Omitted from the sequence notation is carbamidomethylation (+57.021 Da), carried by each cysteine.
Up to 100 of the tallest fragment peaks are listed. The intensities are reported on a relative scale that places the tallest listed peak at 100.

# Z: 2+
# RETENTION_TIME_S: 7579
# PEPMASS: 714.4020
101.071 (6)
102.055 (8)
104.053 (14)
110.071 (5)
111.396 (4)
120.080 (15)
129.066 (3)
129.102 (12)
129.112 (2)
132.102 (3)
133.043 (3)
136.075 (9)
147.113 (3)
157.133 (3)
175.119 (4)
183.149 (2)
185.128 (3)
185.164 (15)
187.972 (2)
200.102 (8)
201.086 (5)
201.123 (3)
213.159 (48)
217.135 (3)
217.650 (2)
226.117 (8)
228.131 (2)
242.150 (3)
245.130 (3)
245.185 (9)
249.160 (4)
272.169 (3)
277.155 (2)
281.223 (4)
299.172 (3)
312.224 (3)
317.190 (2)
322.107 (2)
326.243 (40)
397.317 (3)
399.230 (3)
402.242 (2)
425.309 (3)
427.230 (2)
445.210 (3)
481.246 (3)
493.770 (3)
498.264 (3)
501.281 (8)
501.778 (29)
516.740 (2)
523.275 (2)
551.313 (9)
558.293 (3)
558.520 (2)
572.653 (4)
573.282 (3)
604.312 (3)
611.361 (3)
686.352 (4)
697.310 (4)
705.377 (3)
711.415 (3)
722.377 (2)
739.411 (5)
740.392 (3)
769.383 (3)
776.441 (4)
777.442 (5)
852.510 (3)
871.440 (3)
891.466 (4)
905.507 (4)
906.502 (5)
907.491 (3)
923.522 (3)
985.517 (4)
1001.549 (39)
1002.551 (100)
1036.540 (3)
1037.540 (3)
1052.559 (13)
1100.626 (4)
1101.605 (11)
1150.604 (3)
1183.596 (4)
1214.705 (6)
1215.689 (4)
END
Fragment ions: y(1) +L (132.102), y(2) +L (245.185), b(2) +GA (129.066), b(3) +A (200.102), b(5) +LN (427.230), b(6) +A (498.264), b(7) +I (611.361), b(8) +Q (739.411), b(9) +I (852.510), b(10) +A (923.522), b(11) +E (1052.559), b(12) +M (1183.596), y(5)-H2O (558.293), b(6)-NH3 (481.246), b(8)-NH3 (722.377), b(10)-H2O (905.507), b(10)-NH3 (906.502), a(2) (101.071), a(5) (399.230), a(8) (711.415), immonium E (102.055), immonium M (104.053)
Call: GAALNAIQIAEMLL
Reliability: 99%
Elemental formula: C63H110N16O19S | Theoretical neutral mass: 1426.7854 Da | Error: +2.8 ppm | Explained intensity: 17% | Bond coverage: 11 of 13 | Measured neutral mass: 1426.789 Da
Apparently also in the isolation window: VLIVPQNFVVAAR/2 at m/z 713.43, with y(1) (175.119), b(2) (213.159), y(3) (317.190), b(3) (326.243), b(4) (425.309), y(7) (776.441), y(9) (1001.549)

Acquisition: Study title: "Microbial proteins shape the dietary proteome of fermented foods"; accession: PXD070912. Sample details: material: tempeh; extract: SDS lysate, S-Trap tryptic peptides. Proteins were subjected to digestion with trypsin. Instrument used: Orbitrap Exploris 480. Fragmentation used: HCD.